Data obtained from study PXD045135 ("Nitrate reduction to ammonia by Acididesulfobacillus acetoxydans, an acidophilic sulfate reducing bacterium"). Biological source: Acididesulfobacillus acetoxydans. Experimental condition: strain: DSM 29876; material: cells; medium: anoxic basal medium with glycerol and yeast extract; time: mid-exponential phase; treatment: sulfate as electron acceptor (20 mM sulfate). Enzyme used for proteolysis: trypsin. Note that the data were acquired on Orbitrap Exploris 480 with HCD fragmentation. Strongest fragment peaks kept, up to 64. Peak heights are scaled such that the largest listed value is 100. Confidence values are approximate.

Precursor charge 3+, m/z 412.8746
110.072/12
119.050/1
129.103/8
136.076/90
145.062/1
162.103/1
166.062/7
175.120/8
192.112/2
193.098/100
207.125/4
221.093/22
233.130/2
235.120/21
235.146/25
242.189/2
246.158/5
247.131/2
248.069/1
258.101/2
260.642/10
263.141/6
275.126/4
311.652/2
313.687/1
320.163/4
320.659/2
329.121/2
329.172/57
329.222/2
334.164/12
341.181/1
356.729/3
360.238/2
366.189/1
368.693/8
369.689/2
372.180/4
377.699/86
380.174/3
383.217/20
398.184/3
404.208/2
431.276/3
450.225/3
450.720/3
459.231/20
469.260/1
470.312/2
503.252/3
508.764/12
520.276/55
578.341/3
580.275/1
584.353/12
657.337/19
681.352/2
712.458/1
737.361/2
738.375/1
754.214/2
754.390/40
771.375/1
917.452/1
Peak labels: {"H immonium": 110.072, "Y immonium": 136.076, "y1": 175.120, "y3²⁺": 192.112, "a2": 193.098, "internal PH-CO": 207.125, "b2": 221.093, "internal PH": 235.120, "internal YV-CO": 235.146, "y2": 246.158, "internal HH-CO": 247.131, "y4²⁺": 260.642, "internal YV": 263.141, "internal HH": 275.126, "b3": 320.163, "y5-NH3²⁺": 320.659, "y5²⁺": 329.172, "y3-NH3": 366.189, "internal PHH": 372.180, "y6²⁺": 377.699, "y3": 383.217, "internal YPH": 398.184, "y7-NH3²⁺": 450.720, "y7²⁺": 459.231, "y4-NH3": 503.252, "y8²⁺": 508.764, "y4": 520.276, "b5": 580.275, "y5": 657.337, "y6-NH3": 737.361, "y6": 754.390, "y7": 917.452}
Sequence: GYVYPHHHAR 99%
PTMs: none; Precursor mass error: +5.8 ppm; Explained intensity: 87%; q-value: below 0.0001; Source protein: N-acyl-L-amino acid amidohydrolase (DEACI_0801, A0A8S0X6S2); Position in protein: 409-418; Neutral mass: 1235.602 Da